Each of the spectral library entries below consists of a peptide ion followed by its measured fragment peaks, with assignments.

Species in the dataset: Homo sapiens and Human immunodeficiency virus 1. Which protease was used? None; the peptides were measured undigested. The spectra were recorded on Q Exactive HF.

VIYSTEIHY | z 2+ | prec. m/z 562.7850
84.081 ; intensité 6 | 86.096 ; intensité 53 "imm L/I" | 104.070 ; intensité 3 | 110.071 ; intensité 10 "imm H" | 120.081 ; intensité 6
129.102 ; intensité 4 | 131.081 ; intensité 2 | 132.102 ; intensité 1 | 136.075 ; intensité 18 "imm Y" | 156.076 ; intensité 2
159.076 ; intensité 1 | 165.054 ; intensité 2 | 166.086 ; intensité 3 | 169.097 ; intensité 1 | 173.103 ; intensité 1
182.081 ; intensité 5 "y1" | 183.149 ; intensité 1 | 185.164 ; intensité 100 "a2" | 186.123 ; intensité 6 | 201.123 ; intensité 1
213.159 ; intensité 33 "b2" | 213.464 ; intensité 1 | 214.118 ; intensité 2 | 223.107 ; intensité 3 "internal YS-CO" | 247.128 ; intensité 1
249.159 ; intensité 3 "internal IY-CO" | 251.102 ; intensité 3 "internal YS" | 251.150 ; intensité 3 "internal IH" | 267.083 ; intensité 2 | 277.154 ; intensité 1 "internal IY"
301.129 ; intensité 4 "y2-H2O" | 319.139 ; intensité 27 "y2" | 322.655 ; intensité 1 "y5-H2O(2+)" | 331.201 ; intensité 1 | 334.139 ; intensité 1
376.222 ; intensité 1 "b3" | 380.192 ; intensité 1 "internal EIH" | 382.244 ; intensité 1 | 432.223 ; intensité 6 "y3" | 463.181 ; intensité 1
481.192 ; intensité 2 "internal YSTE" | 481.239 ; intensité 1 "internal TEIH" | 540.276 ; intensité 1 | 544.296 ; intensité 1 | 545.308 ; intensité 2
566.280 ; intensité 1 | 568.271 ; intensité 2 | 571.282 ; intensité 1 | 594.277 ; intensité 1 | 662.313 ; intensité 5 "y5"
667.316 ; intensité 1 | 703.339 ; intensité 2 | 713.323 ; intensité 2 | 731.334 ; intensité 7 "y6-H2O" | 749.344 ; intensité 11 "y6"
829.464 ; intensité 2 | 876.387 ; intensité 2 | 894.397 ; intensité 3 "y7-H2O" | 912.407 ; intensité 28 "y7" | 1025.490 ; intensité 1 "y8"
1114.548 ; intensité 2 | 1123.395 ; intensité 3 | 1123.585 ; intensité 5
P(correct): 0.99

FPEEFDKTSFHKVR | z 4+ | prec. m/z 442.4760
122.080 ; intensité 5 | 129.102 ; intensité 30 | 136.075 ; intensité 4 | 143.081 ; intensité 4 | 147.076 ; intensité 4
171.149 ; intensité 6 | 173.128 ; intensité 10 | 175.119 ; intensité 4 "y1" | 186.076 ; intensité 4 | 199.107 ; intensité 9
201.123 ; intensité 4 | 216.123 ; intensité 3 | 226.154 ; intensité 6 | 227.102 ; intensité 7 | 233.165 ; intensité 17
256.165 ; intensité 4 | 274.186 ; intensité 4 "y2" | 307.149 ; intensité 5 | 356.145 ; intensité 3 "internal PEE" | 356.865 ; intensité 10
402.281 ; intensité 10 "y3" | 414.245 ; intensité 6 | 486.268 ; intensité 5 | 487.323 ; intensité 5 | 516.313 ; intensité 7
534.795 ; intensité 41 | 539.341 ; intensité 11 "y4" | 557.293 ; intensité 4 | 615.298 ; intensité 7 | 629.397 ; intensité 11
668.446 ; intensité 10 | 680.371 ; intensité 5 | 685.386 ; intensité 11 | 696.439 ; intensité 7 | 742.480 ; intensité 5
773.440 ; intensité 9 "y6" | 782.477 ; intensité 4 | 843.433 ; intensité 16 | 849.445 ; intensité 3 | 869.459 ; intensité 4
874.487 ; intensité 16 "y7" | 882.567 ; intensité 21 | 883.475 ; intensité 23 | 912.478 ; intensité 6 | 1002.581 ; intensité 11 "y8"
1025.559 ; intensité 4 | 1106.583 ; intensité 7 | 1117.608 ; intensité 6 "y9" | 1134.576 ; intensité 5 | 1153.670 ; intensité 3
1178.625 ; intensité 13 | 1264.676 ; intensité 13 "y10" | 1279.671 ; intensité 12 | 1366.704 ; intensité 42 | 1375.708 ; intensité 10 "y11-H2O"
1393.717 ; intensité 13 "y11" | 1479.786 ; intensité 4 | 1504.751 ; intensité 26 "y12-H2O" | 1522.761 ; intensité 12 "y12" | 1570.933 ; intensité 5
1601.803 ; intensité 8 "y13-H2O" | 1619.813 ; intensité 100 "y13" | 1667.986 ; intensité 7 | 1680.927 ; intensité 9
P(correct): 0.99